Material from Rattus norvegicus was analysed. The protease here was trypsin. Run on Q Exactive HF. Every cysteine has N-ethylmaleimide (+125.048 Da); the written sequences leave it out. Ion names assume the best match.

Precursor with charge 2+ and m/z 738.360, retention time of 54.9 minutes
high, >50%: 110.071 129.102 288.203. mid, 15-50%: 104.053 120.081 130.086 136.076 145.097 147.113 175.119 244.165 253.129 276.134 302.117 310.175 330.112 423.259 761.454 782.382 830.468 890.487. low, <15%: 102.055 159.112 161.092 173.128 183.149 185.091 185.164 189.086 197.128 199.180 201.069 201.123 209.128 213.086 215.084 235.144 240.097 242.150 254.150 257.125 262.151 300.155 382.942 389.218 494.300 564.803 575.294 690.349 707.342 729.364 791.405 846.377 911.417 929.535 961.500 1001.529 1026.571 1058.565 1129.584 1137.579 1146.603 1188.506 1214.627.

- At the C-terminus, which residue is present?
  Lysine, K.

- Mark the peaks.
  147.113,y1 +K
310.175,y2 +Y
423.259,y3 +L
494.300,y4 +A
761.454,y7 +GPL
890.487,y8 +E
1146.603,y10 +QQ
330.112,b2 +TC
129.102,y1-18
130.086,y1-17
1001.529,y9-17
1129.584,y10-17
564.803,y10-18(2+)
302.117,a2
729.364,prec-18(2+)
102.055,Imm-E
136.076,Imm-Y

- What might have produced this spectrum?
  TCQQEGPLALYK
Probability: 90%

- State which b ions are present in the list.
  b2.

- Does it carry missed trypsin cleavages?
  Zero missed sites.

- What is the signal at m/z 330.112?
  m/z 330.112 represents b2, namely the first 2 residues (TC), charge 1+.

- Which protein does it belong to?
  Solute carrier family 25 member 34 (Slc25a34, Q5XIF9), residues 272 to 283.